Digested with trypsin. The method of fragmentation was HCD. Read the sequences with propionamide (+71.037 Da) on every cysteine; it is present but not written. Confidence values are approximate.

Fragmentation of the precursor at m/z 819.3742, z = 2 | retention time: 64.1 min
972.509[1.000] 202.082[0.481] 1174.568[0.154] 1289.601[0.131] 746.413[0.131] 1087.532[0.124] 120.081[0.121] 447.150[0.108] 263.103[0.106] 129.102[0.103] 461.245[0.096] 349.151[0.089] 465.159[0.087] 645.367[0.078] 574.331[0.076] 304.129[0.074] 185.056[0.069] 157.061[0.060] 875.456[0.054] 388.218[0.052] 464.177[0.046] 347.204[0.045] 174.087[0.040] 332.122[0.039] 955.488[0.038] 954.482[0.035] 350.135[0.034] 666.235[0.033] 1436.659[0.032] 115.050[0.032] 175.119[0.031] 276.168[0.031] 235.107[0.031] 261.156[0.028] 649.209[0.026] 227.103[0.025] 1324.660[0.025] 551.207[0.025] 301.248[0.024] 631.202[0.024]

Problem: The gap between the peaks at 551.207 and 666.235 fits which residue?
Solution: That is a gap of 115.028, so it matches aspartate (D) (residue mass 115.027).

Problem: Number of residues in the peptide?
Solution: 15 amino acid residues.

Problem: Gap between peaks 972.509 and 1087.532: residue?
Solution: The distance between the peaks is 115.023, which fits the residue mass of aspartate (D), 115.027.

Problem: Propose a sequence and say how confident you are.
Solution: SNFDSDPETALNATR (very strong, 99%)

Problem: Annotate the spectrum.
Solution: 120.081 [imm(F)], 174.087 [a2], 175.119 [y1], 185.056 [b2-NH3], 202.082 [b2], 227.103 [internal PE], 235.107 [internal FD-CO], 263.103 [internal FD], 276.168 [y2], 332.122 [b3-NH3], 347.204 [y3], 349.151 [b3], 350.135 [internal FDS], 447.150 [b4-NH3], 461.245 [y4], 464.177 [b4], 465.159 [internal FDSD], 551.207 [b5], 574.331 [y5], 645.367 [y6], 649.209 [b6-NH3], 666.235 [b6], 746.413 [y7], 875.456 [y8], 955.488 [y9-NH3], 972.509 [y9], 1087.532 [y10], 1174.568 [y11], 1289.601 [y12], 1436.659 [y13]